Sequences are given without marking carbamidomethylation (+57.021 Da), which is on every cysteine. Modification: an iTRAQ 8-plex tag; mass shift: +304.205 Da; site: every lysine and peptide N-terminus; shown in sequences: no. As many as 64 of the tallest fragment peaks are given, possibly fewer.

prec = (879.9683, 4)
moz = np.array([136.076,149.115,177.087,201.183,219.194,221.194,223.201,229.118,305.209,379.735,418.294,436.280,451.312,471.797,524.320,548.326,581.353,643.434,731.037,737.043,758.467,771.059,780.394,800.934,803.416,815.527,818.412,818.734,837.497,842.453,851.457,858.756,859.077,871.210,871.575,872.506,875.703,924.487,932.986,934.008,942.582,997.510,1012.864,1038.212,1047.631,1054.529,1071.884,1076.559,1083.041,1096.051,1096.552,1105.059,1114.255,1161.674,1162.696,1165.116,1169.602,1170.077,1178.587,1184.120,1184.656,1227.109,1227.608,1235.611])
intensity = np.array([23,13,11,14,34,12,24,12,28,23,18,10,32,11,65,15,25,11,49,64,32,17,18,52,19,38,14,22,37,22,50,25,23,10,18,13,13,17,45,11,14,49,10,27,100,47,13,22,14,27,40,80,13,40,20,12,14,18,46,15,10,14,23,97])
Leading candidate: LYVEDDEKTYENTFNPLKDLAS
Conf.: very high
Modifications: only the fixed ones
Elemental formula: C137[13C]21H246N35[15N]3O51
Error: +0.0 ppm
Bond coverage: 15 of 21
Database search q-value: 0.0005
Source protein: ThiC-associated domain-containing protein (PHATRDRAFT_38085, B7G4W8)
Organism: Phaeodactylum tricornutum
Precursor neutral mass: 3515.844 Da
Residues whose order the peaks leave open: V3-D5, D6-K8, P16-L17, A21-S22
Annotated peaks: {"imm(Y)": 136.076, "y2": 177.087, "internal VE": 229.118, "tag ion": 305.209, "b1": 418.294, "y7++": 524.320, "b2": 581.353, "internal PLKD": 758.467, "b8++": 800.934, "y5": 837.497, "b9-H2O++": 842.453, "b9++": 851.457, "prec-NH3++++": 875.703, "b5": 924.487, "b10++": 932.986, "internal PLKDLA": 942.582, "b11++": 997.510, "b18+++": 1038.212, "y7": 1047.631, "b12++": 1054.529, "b19+++": 1076.559, "b13-H2O++": 1096.051, "b13-NH3++": 1096.552, "b13++": 1105.059, "b20+++": 1114.255, "y8": 1161.674, "b14-NH3++": 1170.077, "b14++": 1178.587, "b15-NH3++": 1227.109, "b15-NH3++ isotope": 1227.608, "b15++": 1235.611}

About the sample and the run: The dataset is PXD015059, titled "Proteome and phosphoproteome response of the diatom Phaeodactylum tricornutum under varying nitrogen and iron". The biological source of the sample is Phaeodactylum tricornutum. Digestion: trypsin. For these measurements the instrument was LTQ Orbitrap Velos.